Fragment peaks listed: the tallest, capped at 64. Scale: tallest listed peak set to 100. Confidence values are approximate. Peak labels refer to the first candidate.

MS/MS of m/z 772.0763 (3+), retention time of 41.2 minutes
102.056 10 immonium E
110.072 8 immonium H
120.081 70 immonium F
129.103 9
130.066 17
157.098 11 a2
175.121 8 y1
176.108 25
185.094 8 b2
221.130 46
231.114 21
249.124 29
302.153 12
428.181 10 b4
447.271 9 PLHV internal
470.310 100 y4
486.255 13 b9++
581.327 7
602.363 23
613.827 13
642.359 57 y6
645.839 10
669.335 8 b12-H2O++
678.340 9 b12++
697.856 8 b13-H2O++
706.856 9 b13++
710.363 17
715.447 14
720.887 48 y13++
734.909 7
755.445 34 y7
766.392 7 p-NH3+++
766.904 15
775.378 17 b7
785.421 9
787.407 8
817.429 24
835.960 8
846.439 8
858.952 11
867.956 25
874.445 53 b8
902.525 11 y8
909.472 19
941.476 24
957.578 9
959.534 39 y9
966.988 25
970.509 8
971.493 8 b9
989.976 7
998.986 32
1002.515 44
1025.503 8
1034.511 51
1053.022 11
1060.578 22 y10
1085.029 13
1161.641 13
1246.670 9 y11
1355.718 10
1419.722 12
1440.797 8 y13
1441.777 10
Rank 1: SPENPLHVPPWTGFIGDPVVR (confidence 0.99)
Precursor mass error: +7.1 ppm
Matched intensity: 48%
Cleavages seen: 13 of 20
Observed mass: 2313.207 Da

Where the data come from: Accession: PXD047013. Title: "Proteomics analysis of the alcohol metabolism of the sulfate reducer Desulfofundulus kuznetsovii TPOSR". Sample: Desulfofundulus sp. TPOSR. The sample: strain: TPOSR (DSM 110707); genome: GCF_011393055.1; material: cells; time: mid-exponential phase. For digestion, trypsin was used. Instrument and fragmentation method: Orbitrap Exploris 480, HCD.